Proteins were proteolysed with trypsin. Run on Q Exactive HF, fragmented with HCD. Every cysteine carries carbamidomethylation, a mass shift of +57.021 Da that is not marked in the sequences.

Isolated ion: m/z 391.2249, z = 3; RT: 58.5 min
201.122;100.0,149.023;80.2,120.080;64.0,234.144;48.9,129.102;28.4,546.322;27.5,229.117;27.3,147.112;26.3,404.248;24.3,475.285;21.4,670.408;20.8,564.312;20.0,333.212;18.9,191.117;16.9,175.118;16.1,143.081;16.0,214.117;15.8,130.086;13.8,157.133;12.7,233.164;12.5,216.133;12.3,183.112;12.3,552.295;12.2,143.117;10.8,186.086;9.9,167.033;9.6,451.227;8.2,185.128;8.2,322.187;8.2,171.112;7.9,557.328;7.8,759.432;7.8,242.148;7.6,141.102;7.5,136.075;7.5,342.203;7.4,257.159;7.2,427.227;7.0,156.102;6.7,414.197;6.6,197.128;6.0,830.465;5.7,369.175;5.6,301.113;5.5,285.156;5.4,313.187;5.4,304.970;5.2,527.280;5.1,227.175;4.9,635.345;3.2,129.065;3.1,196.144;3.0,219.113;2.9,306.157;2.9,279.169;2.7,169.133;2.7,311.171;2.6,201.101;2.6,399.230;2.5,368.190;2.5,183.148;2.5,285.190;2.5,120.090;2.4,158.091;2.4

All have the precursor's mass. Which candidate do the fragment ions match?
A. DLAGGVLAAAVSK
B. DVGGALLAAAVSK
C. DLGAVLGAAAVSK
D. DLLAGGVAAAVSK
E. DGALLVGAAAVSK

Answer: D
Matched b and y ions per candidate: 8 for A, 6 for B, 7 for C, 11 for D and 6 for E.

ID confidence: confident
Ion assignments:
ion	m/z
y1-H2O	129.102
y1-NH3	130.086
y1	147.112
internal AGG	186.086
a2	201.122
internal GGV	214.117
y2-H2O	216.133
b2	229.117
y2	234.144
internal LAG	242.148
internal AGGV	285.156
internal VAAA	313.187
y3	333.212
b3	342.203
y4	404.248
y5	475.285
b6	527.280
y6	546.322
y9	759.432
y10	830.465